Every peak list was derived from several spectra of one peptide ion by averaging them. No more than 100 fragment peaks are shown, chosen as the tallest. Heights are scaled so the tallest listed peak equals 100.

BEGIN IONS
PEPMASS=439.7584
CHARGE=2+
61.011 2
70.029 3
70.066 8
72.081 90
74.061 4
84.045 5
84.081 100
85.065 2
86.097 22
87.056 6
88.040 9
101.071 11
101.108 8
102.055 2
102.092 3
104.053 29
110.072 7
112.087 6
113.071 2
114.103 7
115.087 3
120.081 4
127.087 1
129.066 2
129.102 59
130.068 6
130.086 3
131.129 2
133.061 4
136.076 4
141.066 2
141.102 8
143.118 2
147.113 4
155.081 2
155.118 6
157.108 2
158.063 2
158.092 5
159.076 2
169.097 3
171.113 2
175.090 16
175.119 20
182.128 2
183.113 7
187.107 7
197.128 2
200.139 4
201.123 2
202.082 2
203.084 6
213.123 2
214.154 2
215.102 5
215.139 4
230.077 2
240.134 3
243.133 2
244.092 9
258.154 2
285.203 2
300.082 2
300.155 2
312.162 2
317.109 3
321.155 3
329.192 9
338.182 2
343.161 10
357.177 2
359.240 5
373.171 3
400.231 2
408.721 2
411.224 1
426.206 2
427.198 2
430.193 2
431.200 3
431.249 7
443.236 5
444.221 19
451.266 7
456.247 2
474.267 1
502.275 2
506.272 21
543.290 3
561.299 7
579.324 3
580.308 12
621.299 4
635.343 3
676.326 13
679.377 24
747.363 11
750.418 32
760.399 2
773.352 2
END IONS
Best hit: KAVELYR, probability 0.99
Modifications: none
Molecular formula: C40H67N11O11
Matched intensity: 47%
Cleavages seen: 6 of 6
From protein: Nicotinate phosphoribosyltransferase (pncB, P18133)
Protein positions: 320-326
Species: Escherichia coli
Matched peaks: y1 175.119, y2 338.182, y3 451.266, y4 580.308, y5 679.377, y6 750.418, b2 200.139, y1-H2O 157.108, y1-NH3 158.092, y2-NH3 321.155, b2-H2O 182.128, b2-NH3 183.113, b4-NH3 411.224, a1 101.108, precursor-NH3++ 431.249, internal AVE 300.155, imm V 72.081, imm E-H2O 84.045, imm K-NH3 84.081, imm L/I 86.097, imm E 102.055, imm R-NH3 112.087, imm Y 136.076

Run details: Organism: Escherichia coli. The data were collected using HCD fragmentation.